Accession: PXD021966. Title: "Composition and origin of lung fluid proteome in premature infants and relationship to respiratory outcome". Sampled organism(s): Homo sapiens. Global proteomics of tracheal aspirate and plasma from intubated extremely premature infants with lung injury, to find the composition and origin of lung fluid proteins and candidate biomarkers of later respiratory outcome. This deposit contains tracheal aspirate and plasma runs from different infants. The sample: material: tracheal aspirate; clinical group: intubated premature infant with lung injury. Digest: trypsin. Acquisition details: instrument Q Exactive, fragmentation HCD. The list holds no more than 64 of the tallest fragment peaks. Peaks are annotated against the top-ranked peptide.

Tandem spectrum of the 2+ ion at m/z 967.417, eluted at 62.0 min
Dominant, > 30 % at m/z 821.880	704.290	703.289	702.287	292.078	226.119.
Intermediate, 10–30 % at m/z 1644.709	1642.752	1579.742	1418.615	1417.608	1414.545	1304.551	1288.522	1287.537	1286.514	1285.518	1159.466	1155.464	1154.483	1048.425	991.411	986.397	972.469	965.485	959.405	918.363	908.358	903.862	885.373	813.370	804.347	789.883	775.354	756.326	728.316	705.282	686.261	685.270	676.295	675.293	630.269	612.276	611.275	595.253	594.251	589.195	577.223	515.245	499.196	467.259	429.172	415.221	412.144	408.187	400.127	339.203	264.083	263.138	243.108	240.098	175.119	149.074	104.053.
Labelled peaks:
- y4, 415.221
- y7, 756.326
- y8, 885.373
- y9, 1048.425
- y11, 1304.551
- y14, 1642.752
- y14(2+), 821.880
- b2, 292.078
- b5, 630.269
- y10-NH3, 1159.466
- y11-NH3, 1287.537
- y14-CH4SO(2+), 789.883
- y14-NH3(2+), 813.370
- a2, 264.083
- PQL internal, 339.203
- PQLQ internal, 467.259
- Imm-M, 104.053
Peptide: MC(cam)PQLQQYEM(ox)HGPEGL - strong, 85%
Modifications: carbamidomethylation on C2 and oxidation on M10
Elemental formula: C81H124N22O27S3
Calculated mass: 1932.8168 Da
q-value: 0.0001
Species: Homo sapiens
Observed mass: 1932.819 Da
Order not fixed by the main ion series: M1-C2, P3-L5, M10-G12, P13-L16